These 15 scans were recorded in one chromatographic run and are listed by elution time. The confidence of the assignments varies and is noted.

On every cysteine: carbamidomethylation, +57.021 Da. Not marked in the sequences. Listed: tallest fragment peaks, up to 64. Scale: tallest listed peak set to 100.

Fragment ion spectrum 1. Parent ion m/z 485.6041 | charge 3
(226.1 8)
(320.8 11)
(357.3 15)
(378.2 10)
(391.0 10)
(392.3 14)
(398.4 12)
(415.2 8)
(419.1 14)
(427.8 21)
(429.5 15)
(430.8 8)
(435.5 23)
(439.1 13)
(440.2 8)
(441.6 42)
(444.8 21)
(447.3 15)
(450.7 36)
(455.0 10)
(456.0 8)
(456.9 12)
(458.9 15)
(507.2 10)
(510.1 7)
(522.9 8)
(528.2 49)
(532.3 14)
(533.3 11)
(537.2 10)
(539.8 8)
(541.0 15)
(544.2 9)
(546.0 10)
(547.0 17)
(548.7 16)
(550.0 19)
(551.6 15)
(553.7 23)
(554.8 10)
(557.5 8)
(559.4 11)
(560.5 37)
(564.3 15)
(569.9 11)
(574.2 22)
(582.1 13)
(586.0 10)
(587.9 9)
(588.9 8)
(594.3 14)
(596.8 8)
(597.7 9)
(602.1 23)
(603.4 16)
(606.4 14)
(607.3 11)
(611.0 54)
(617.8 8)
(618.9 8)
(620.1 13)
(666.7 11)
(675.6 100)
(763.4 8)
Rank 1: DKIPRKGGPGITES (prob. 95%)
Calculated monoisotopic mass: 1453.7889 Da; Observed mass: 1453.790 Da
Annotation:
- b(2)-18, 226.1
- b(3), 357.3
- b(7)^2, 398.4
- b(13)^3, 450.7
- y(11)^2, 550.0
- b(11)^2, 560.5
- y(6), 603.4
- y(12)^2, 606.4
- b(12)^2, 611.0
- b(13)^2, 675.6

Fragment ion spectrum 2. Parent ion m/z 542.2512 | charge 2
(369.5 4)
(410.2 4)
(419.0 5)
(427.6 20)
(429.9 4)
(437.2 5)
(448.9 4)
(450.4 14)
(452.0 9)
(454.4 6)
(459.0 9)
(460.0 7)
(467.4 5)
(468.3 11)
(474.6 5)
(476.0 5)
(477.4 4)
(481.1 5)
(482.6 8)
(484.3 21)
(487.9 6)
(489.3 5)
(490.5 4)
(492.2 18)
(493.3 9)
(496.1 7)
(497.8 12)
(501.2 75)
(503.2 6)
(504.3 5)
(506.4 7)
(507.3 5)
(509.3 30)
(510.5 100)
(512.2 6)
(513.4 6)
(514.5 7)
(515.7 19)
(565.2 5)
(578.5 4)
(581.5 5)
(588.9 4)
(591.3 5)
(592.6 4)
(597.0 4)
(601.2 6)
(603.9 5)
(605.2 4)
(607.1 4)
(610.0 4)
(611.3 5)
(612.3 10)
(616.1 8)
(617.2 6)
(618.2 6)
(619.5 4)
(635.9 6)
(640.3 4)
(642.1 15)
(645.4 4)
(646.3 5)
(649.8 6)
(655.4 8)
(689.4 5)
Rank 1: no peptide assigned
Observed mass: 1082.488 Da

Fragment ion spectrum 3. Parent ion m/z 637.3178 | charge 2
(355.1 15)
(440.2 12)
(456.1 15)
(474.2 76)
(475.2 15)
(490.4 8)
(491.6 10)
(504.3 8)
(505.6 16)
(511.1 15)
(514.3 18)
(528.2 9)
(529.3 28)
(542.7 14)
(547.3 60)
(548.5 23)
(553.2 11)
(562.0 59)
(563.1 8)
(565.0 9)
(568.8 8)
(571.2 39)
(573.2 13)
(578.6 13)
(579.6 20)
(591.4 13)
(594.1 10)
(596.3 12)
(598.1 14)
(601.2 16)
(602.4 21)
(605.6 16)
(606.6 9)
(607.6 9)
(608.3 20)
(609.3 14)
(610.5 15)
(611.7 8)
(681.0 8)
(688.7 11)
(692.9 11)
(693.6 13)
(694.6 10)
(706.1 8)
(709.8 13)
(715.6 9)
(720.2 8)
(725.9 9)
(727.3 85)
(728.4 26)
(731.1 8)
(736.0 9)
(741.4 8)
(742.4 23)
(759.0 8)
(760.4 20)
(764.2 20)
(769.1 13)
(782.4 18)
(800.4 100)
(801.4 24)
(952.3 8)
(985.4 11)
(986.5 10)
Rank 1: DKTTTPGVPEQT (prob. 90%)
Calculated monoisotopic mass: 1272.6198 Da; Observed mass: 1272.621 Da
Annotation:
- y(4), 474.2
- y(4)+i, 475.2
- b(5)-18, 529.3
- b(5), 547.3
- b(5)+i, 548.5
- y(5), 573.2
- y(7), 727.3
- y(7)+i, 728.4
- b(8)-18, 782.4
- b(8), 800.4
- b(8)+i, 801.4

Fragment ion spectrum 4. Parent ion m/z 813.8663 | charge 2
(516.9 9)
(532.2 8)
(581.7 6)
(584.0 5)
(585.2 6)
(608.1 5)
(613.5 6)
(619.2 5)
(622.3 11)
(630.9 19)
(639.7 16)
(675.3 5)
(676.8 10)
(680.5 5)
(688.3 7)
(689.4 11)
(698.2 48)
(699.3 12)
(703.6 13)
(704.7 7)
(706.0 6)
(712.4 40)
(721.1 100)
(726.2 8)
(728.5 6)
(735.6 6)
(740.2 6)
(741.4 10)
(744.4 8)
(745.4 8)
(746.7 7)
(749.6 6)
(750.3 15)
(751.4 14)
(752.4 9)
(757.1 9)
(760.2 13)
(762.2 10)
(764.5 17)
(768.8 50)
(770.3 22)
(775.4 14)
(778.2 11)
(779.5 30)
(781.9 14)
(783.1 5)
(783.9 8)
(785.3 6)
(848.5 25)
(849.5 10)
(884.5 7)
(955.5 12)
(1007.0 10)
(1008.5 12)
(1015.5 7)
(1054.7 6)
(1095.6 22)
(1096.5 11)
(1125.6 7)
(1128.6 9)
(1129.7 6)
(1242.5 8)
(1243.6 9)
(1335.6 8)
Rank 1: not identified
Observed mass: 1625.718 Da

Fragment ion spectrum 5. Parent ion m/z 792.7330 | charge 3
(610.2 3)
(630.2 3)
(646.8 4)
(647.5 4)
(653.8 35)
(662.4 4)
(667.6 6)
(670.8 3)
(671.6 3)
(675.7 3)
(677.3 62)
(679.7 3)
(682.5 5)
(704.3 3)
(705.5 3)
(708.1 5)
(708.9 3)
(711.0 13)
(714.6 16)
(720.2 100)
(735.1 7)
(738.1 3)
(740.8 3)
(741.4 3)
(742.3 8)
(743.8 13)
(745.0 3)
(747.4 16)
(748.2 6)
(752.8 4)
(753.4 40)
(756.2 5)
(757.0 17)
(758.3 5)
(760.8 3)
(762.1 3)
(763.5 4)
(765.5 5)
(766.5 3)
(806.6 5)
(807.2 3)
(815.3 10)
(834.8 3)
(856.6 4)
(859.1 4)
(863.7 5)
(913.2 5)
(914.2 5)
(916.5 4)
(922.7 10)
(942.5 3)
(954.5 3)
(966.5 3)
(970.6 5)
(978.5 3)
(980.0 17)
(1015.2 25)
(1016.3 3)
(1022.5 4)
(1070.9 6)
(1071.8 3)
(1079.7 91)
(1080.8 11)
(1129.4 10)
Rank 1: DSTELTAKLRAYHAASQNAEVT (prob. 90%)
Calculated monoisotopic mass: 2375.1717 Da; Observed mass: 2375.177 Da
Annotation:
- b(18)^3, 653.8
- b(19)^3, 677.3
- b(20)^3, 720.2
- b(13)^2, 743.8
- b(21)^3, 753.4
- y(14)-18^2, 757.0
- b(15)^2, 815.3
- b(17)^2, 922.7
- b(19)^2, 1015.2
- b(20)^2, 1079.7
- b(21)^2, 1129.4

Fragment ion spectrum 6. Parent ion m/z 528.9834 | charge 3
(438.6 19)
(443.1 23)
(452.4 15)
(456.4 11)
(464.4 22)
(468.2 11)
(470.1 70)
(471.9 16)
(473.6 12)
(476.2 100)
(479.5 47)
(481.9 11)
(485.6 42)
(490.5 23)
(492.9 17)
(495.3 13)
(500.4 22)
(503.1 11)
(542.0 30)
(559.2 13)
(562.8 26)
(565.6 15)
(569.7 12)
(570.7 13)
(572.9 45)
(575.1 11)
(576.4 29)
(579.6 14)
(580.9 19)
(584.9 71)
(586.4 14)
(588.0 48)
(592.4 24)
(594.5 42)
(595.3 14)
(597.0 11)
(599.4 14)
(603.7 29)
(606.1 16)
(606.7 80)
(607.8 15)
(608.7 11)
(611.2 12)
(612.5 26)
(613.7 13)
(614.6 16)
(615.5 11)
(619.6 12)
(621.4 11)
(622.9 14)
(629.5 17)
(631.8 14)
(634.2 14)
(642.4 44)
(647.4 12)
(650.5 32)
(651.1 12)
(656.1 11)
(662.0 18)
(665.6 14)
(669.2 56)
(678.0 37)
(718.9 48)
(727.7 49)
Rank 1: no confident match
Observed mass: 1583.928 Da

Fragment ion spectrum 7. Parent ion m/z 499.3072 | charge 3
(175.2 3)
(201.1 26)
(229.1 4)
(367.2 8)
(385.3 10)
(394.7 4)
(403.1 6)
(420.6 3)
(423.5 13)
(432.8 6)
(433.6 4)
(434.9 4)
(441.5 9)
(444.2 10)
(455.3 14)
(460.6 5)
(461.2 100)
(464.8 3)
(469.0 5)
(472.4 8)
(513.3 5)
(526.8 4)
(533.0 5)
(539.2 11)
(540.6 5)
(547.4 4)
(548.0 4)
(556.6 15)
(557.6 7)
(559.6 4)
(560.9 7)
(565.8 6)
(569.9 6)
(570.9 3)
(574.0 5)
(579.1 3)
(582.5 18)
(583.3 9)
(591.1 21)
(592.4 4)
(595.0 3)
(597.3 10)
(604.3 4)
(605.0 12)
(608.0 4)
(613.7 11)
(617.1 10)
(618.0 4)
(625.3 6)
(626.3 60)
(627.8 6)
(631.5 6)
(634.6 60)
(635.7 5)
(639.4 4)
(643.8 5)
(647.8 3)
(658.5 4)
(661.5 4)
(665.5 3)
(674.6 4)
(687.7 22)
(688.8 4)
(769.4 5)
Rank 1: DLSSVIPRRIALR (prob. 98%)
Calculated monoisotopic mass: 1494.8994 Da; Observed mass: 1494.900 Da
Annotation:
- y(1), 175.2
- a(2), 201.1
- b(2), 229.1
- b(4)-18, 385.3
- b(4), 403.1
- y(11)^3, 423.5
- y(7)^2 or b(12)^3, 441.5
- y(4)-17 or y(12)-18^3, 455.3
- y(12)^3, 461.2
- y(4), 472.4
- y(9)^2, 547.4
- y(10)^2, 591.1
- b(6)-18, 597.3
- b(11)^2, 605.0
- y(11)^2, 634.6

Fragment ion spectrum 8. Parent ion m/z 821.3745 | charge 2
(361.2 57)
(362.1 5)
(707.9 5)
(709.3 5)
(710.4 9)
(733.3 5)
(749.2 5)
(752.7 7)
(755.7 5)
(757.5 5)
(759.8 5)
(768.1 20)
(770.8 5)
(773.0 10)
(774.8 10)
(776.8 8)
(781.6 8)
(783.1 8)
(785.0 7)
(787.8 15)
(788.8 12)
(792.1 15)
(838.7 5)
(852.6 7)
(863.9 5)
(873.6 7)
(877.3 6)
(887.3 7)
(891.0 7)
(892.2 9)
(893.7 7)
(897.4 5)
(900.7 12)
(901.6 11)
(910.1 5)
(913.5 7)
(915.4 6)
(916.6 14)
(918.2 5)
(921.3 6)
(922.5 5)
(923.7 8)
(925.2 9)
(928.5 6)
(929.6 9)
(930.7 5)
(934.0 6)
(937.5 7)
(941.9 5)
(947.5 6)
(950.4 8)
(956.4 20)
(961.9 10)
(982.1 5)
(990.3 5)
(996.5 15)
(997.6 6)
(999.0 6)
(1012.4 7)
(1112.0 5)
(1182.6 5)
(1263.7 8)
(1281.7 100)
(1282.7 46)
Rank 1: DFGSSKSTSVDAVPNM (prob. 90%)
Calculated monoisotopic mass: 1640.7352 Da; Observed mass: 1640.734 Da
Annotation:
- y(3), 361.2
- y(3)+i, 362.1
- b(7), 709.3
- b(9), 897.4
- y(9)-18, 915.4
- b(10), 996.5
- b(10)+i, 997.6
- b(12), 1182.6
- b(13)-18, 1263.7
- b(13), 1281.7
- b(13)+i, 1282.7

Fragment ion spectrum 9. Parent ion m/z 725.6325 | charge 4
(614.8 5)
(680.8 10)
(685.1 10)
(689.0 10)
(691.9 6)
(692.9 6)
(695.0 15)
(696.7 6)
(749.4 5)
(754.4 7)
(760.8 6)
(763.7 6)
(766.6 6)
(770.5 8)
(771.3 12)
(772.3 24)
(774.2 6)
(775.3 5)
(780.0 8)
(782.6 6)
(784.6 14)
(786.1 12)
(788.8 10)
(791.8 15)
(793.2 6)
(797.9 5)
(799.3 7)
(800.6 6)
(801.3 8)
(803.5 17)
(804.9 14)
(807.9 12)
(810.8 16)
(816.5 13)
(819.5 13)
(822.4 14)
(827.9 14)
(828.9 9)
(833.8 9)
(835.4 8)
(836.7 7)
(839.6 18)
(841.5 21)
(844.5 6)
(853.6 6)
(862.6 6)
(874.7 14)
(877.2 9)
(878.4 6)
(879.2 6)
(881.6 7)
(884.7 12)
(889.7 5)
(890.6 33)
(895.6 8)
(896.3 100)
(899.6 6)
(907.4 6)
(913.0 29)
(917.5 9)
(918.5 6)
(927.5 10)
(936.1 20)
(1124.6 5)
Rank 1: DVGLGRTAFINTLCEKPLIRHNNNF (prob. 90%)
Calculated monoisotopic mass: 2898.4923 Da; Observed mass: 2898.501 Da
Annotation:
- b(8), 770.5
- y(12)^2, 771.3
- y(6), 801.3
- y(13)^2, 827.9
- b(9), 917.5
- b(9)+i, 918.5
- y(9), 1124.6

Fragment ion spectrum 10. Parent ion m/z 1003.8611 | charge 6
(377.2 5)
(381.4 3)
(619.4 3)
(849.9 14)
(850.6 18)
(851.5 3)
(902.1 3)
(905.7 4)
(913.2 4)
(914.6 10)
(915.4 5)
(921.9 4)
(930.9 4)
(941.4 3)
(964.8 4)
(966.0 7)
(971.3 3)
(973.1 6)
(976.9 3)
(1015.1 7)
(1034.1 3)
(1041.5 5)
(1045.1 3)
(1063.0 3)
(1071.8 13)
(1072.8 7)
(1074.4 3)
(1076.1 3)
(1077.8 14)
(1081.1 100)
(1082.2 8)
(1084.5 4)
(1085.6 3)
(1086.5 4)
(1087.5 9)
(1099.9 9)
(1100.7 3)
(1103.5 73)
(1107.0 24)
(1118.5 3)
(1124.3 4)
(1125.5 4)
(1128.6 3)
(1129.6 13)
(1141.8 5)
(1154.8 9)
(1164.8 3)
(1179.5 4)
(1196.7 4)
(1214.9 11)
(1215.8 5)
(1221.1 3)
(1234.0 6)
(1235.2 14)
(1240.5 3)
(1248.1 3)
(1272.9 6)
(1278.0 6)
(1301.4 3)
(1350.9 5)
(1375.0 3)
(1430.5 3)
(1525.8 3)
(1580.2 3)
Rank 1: not identified
Observed mass: 6017.123 Da

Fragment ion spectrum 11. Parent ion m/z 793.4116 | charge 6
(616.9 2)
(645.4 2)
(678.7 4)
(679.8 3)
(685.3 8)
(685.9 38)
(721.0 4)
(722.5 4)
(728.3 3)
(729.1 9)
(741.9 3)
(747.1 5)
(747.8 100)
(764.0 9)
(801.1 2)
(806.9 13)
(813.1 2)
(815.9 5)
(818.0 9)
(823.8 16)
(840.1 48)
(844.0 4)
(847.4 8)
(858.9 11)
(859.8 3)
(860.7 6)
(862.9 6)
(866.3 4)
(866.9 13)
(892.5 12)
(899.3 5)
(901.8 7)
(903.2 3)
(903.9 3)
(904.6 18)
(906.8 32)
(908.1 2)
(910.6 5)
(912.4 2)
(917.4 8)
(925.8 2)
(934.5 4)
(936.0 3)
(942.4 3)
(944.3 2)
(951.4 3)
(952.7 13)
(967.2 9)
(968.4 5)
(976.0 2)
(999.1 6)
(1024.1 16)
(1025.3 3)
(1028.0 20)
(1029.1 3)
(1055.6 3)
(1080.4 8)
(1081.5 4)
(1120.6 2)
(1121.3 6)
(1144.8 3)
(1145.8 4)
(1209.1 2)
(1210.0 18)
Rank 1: unknown
Observed mass: 4754.426 Da

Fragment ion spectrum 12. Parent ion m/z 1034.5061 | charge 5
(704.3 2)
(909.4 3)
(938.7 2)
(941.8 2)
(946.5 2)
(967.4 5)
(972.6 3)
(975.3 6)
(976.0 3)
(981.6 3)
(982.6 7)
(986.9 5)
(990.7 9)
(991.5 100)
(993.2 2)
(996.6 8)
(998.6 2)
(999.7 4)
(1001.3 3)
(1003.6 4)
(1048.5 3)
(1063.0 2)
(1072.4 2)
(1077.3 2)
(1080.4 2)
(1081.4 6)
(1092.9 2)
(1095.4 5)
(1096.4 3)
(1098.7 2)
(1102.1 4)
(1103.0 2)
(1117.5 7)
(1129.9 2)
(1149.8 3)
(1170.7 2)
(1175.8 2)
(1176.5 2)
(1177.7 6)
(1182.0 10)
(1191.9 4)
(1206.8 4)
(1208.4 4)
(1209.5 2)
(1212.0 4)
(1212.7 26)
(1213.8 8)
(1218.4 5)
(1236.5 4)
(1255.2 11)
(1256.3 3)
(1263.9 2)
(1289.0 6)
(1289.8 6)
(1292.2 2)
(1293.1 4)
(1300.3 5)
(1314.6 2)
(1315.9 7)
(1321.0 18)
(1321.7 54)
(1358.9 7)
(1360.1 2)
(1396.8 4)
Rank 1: not identified
Observed mass: 5167.494 Da

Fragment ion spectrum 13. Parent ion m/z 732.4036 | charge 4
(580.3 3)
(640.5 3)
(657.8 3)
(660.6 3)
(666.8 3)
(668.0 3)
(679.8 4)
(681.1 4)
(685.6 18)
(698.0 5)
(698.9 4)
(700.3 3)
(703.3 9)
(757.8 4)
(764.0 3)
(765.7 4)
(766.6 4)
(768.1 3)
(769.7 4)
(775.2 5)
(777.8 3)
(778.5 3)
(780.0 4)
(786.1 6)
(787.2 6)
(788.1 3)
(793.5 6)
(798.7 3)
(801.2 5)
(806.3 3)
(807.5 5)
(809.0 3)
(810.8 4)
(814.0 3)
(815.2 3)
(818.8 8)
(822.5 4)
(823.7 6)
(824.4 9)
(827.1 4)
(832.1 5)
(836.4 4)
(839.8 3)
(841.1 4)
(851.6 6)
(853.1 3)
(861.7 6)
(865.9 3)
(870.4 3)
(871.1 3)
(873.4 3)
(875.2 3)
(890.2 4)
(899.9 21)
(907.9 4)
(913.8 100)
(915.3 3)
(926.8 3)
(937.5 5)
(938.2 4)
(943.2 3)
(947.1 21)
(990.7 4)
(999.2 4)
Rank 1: DDSSIKWPSKVAALQLLGSLASSSPKAVA (prob. 75%); or none of these (prob. 25%)
Observed mass: 2925.585 Da
Annotation:
- y(27)^3, 899.9
- b(27)^3, 913.8

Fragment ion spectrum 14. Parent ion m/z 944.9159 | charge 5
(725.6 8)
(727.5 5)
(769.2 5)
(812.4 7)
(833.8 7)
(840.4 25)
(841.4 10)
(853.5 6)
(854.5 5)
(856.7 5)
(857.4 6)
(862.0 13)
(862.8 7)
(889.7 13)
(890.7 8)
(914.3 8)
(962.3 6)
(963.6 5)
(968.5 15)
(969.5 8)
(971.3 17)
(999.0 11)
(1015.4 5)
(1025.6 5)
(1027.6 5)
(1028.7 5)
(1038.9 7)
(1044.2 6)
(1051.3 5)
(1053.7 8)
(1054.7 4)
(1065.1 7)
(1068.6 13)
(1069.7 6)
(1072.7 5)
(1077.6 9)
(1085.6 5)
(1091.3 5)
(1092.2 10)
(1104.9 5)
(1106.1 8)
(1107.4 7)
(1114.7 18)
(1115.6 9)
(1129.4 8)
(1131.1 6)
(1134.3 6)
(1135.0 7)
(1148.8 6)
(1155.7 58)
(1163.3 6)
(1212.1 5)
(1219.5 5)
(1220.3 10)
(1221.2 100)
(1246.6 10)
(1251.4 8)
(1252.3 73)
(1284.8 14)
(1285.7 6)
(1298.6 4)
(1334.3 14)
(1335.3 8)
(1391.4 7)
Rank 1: not identified
Observed mass: 4719.543 Da

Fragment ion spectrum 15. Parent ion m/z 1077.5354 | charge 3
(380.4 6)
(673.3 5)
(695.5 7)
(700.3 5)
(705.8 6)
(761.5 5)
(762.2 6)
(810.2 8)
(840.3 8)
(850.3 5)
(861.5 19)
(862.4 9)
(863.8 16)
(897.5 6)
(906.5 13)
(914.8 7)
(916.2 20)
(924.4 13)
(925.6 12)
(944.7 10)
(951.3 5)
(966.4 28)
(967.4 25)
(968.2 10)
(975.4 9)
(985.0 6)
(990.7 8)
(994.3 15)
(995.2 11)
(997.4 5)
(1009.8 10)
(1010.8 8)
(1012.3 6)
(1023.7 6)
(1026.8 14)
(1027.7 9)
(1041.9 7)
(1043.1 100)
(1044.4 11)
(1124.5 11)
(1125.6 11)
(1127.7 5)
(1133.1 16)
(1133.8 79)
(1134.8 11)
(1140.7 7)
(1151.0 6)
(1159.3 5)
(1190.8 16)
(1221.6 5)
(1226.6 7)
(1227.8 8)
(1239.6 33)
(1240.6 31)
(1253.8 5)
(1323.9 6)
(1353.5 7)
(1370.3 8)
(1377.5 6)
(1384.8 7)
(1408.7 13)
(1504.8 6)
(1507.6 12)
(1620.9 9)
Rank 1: DFQSSFQTANLPGLINISAFLPEFTSEAVS (prob. 60%); or none of these (prob. 40%)
Observed mass: 3229.584 Da
Annotation:
- b(7), 840.3
- b(8)-17 or b(17)^2, 924.4
- y(9), 966.4
- b(9)-18 or b(19)-18^2, 994.3
- b(9), 1012.3
- b(21)^2, 1133.1
- b(11)-18, 1221.6
- y(11), 1226.6
- b(11), 1239.6
- b(11)+i, 1240.6
- b(25)^2, 1370.3
- y(13), 1384.8
- b(28)-18^2, 1504.8

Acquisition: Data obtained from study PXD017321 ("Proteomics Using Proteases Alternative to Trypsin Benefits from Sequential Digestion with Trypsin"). Organism(s): Schizosaccharomyces pombe OY26. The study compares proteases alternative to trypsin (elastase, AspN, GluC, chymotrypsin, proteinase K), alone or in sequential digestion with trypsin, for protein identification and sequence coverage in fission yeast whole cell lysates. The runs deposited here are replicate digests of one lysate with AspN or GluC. Enzyme: Asp-N. Acquired on LTQ Orbitrap Elite with CID. Fragment m/z values are accurate only to about 0.5.